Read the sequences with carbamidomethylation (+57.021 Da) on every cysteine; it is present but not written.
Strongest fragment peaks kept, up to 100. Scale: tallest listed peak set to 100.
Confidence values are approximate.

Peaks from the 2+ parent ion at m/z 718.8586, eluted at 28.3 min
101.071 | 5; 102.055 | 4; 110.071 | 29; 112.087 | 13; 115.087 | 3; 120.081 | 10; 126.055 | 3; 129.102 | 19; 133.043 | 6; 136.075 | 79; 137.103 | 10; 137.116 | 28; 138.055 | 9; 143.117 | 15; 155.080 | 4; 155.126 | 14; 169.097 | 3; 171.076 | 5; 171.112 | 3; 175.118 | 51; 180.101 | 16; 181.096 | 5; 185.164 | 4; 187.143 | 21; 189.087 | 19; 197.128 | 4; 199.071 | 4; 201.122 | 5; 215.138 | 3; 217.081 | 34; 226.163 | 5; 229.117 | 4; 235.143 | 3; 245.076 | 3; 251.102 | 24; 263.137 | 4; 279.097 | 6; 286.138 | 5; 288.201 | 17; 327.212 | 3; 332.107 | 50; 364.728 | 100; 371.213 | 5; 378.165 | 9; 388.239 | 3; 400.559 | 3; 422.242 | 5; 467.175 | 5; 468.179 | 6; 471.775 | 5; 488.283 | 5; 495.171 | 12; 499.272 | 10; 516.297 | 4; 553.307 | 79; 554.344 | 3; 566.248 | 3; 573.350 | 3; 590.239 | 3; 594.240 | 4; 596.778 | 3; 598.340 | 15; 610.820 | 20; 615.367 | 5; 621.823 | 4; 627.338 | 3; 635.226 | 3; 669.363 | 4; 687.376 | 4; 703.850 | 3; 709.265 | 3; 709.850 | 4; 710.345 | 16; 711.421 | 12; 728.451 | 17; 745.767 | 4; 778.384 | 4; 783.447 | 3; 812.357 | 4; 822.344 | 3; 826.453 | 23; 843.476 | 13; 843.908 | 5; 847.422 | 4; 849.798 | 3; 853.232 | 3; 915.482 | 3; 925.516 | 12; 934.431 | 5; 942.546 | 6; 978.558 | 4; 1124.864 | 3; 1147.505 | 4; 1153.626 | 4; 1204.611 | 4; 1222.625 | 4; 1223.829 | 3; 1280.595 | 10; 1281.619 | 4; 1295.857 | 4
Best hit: SEDYVDIVQGRR
Estimated confidence: 0.99
Error: -2.0 ppm | Matched intensity: 65% | Source protein: Procollagen-lysine,2-oxoglutarate 5-dioxygenase 1 (PLOD1, Q02809) | Species: Homo sapiens
Fragment annotation: y6++ at 364.73 | y9++ at 553.31 | imm. Y at 136.08 | y1 at 175.12 | b3 at 332.11 | b2 at 217.08 | internal DY-CO at 251.10 | y7-NH3 at 826.45 | y10++ at 610.82 | a2 at 189.09 | y6 at 728.45 | p-NH3++ at 710.35 | y5-NH3 at 598.34 | imm. R-NH3 at 112.09 | y7 at 843.48 | y8-NH3 at 925.52 | b4 at 495.17 | y6-NH3 at 711.42 | y4-NH3 at 499.27 | internal DYV at 378.17 | internal DY at 279.10 | y8 at 942.55 | internal DI-CO at 201.12 | y5 at 615.37 | imm. Q at 101.07 | y3-NH3 at 371.21 | a4 at 467.18 | y8++ at 471.78 | y7++ at 422.24 | imm. E at 102.06 | p-H2O++ at 709.85 | b2-H2O at 199.07 | y4 at 516.30 | internal DI at 229.12 | internal YV at 263.14 | b5 at 594.24 | y3 at 388.24 | internal YV-CO at 235.14 | internal ED at 245.08 | b6 at 709.27 | b7 at 822.34

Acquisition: organism=Homo sapiens. The sample: strain: MDA-MB-231; material: conditioned medium (secretome); method: SILAC, Q Exactive. Enzyme used for proteolysis: trypsin. Tandem mass spectra were obtained by HCD.